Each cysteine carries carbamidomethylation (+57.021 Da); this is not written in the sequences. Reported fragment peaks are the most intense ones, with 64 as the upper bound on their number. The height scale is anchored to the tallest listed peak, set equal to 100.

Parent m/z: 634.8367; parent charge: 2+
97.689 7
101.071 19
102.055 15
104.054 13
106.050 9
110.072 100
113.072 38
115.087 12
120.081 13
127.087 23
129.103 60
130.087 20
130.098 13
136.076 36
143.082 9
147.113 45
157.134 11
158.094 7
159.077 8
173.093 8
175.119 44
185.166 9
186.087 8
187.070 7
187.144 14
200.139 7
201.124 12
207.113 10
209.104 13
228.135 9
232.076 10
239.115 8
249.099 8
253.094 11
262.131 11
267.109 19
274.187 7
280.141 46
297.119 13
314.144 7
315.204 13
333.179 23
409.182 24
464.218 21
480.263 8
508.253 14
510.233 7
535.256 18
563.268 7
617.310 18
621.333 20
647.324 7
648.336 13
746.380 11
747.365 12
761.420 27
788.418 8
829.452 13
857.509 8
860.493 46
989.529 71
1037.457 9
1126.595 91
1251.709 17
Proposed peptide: AAHEVLLAMGEK (99%)
PTMs: none
Formula: C55H93N15O17S
Neutral mass: 1267.659 Da
Order not fixed by the main ion series: G10-E11
Fragment matches:
m/z 110.072: H immonium
m/z 1126.595: y10
m/z 989.529: y9
m/z 129.103: y1-H2O
m/z 860.493: y8
m/z 280.141: b3
m/z 147.113: y1
m/z 761.420: y7
m/z 409.182: b4
m/z 333.179: y3
m/z 464.218: y4
m/z 130.087: y1-NH3
m/z 621.333: b6
m/z 267.109: int. HE
m/z 535.256: y5
m/z 102.055: E immonium
m/z 508.253: b5
m/z 648.336: y6
m/z 209.104: int. AH
m/z 104.054: M immonium
m/z 115.087: a2
m/z 262.131: b3-H2O
m/z 143.082: b2
m/z 249.099: int. HE-H2O
m/z 159.077: int. GE-CO
m/z 239.115: int. HE-CO
m/z 187.070: int. GE

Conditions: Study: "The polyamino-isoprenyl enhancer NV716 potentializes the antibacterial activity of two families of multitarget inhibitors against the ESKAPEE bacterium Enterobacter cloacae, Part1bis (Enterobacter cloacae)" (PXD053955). Sample source (organism): Enterobacter cloacae. The sample: strain: ATCC 23355; material: cell lysate; extract: streptavidin enrichment of click-labelled proteins. Proteolysis was carried out with trypsin. Run on Q Exactive Plus. Note that fragments of known charge are reported as if singly charged.